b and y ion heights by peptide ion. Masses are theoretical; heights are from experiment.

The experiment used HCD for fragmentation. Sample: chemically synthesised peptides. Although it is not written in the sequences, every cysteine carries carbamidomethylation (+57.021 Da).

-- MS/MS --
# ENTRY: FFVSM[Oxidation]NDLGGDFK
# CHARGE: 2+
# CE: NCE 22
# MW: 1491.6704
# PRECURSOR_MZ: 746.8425
147.1128; 6 [y1+]
294.1812; 18 [y2+]
295.1441; 98 [b2+]
394.2125; 34 [b3+]
409.2082; 4 [y3+]
466.2296; 7 [y4+]
481.2445; 6 [b4+]
506.7238; 3 [y9++]
523.2511; 22 [y5+]
550.2399; 10 [y10++]
599.7740; 64 [y11++]
628.2800; 5 [b5+]
636.3351; 13 [y6+]
673.3083; 18 [y12++]
742.3229; 3 [b6+]
751.3621; 9 [y7+]
857.3498; 7 [b7+]
865.4050; 21 [y8+]
970.4339; 6 [b8+]
1012.4404; 18 [y9+]
1027.4553; 2 [b9+]
1084.4768; 2 [b10+]
1099.4724; 100 [y10+]
1198.5409; 55 [y11+]
1345.6093; 2 [y12+]
1346.5721; 3 [b12+]

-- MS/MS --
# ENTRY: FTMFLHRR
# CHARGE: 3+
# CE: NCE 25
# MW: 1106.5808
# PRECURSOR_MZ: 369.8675
175.1190; 8 [y1+]
249.1234; 5 [b2+]
291.1852; 2 [y4++]
364.7194; 13 [y5++]
380.1638; 2 [b3+]
430.2396; 75 [y6++]
468.2790; 2 [y3+]
480.7635; 100 [y7++]

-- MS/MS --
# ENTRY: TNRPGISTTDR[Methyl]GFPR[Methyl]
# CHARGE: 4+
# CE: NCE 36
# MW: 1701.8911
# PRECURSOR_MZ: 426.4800
189.1346; 23 [y1+]
216.0979; 5 [b2+]
263.6403; 2 [b5++]
286.1874; 18 [y2+]
330.7007; 57 [y5++]
372.1990; 18 [b3+]
388.2141; 18 [y6++]
433.2558; 6 [y3+]
438.7379; 35 [y7++]
444.5737; 6 [y12+++]
473.2443; 2 [b13+++]
489.2618; 37 [y8++]
490.2773; 47 [y4+]
496.6074; 13 [y13+++]
526.2732; 66 [b5+]
532.7778; 100 [y9++]
534.6218; 49 [y14+++]
589.3198; 8 [y10++]
617.8306; 15 [y11++]
639.3573; 7 [b6+]
666.3569; 34 [y12++]
726.3893; 2 [b7+]

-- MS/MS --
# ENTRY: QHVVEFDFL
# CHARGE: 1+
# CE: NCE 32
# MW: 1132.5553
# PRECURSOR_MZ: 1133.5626
266.1248; 73 [b2+]
279.1703; 7 [y2+]
365.1932; 100 [b3+]
464.2616; 10 [b4+]
593.3042; 7 [b5+]
740.3726; 7 [b6+]

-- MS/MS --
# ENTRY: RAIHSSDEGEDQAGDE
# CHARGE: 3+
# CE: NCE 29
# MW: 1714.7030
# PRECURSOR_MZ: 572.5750
148.0604; 67 [y1+]
263.0874; 41 [y2+]
320.1089; 11 [y3+]
384.1934; 11 [b7++]
448.7147; 12 [b8++]
541.7467; 55 [b10++]
565.3205; 18 [b5+]
599.2602; 85 [b11++]
663.2895; 100 [b12++]
698.8080; 23 [b13++]
727.3187; 18 [b14++]
784.8322; 19 [b15++]
896.4221; 10 [b8+]
1197.5131; 12 [b11+]